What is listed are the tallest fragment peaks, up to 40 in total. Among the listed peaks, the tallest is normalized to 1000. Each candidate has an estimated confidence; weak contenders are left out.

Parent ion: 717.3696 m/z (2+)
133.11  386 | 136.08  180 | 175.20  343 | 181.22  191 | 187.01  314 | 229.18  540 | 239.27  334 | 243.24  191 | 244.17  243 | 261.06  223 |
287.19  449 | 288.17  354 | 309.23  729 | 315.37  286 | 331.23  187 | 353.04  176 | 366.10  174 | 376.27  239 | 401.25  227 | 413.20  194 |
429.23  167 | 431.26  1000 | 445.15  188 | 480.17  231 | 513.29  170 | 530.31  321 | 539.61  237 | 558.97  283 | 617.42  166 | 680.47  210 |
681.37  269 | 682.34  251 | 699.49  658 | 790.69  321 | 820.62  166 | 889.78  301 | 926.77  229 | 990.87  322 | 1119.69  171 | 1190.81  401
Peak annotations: y1 (175.20) | b2 (244.17) | a3 (287.19) | b3 (315.37) | y3 (401.25) | y4-NH3 (513.29) | y4 (530.31) | y6 (790.69) | y7 (889.78) | y8 (990.87) | y9 (1119.69) | y10 (1190.81)
Top candidate: DQAETVLM[Oxidation]ELLR
Confidence: near certain
Alternative assignments: none
Mods: oxidation on M8; Calculated mass: 1432.7232 Da; Intensity explained: 30%; Backbone bonds with an ion: 8 of 11; Protein match: tRNA(Ile)-lysidine synthase (tilS, Q9RV23); Protein positions: 145-156

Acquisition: The digesting enzyme was trypsin. Fragmentation technique: HCD. Fragment masses are of low resolution, good to about 0.5 m/z.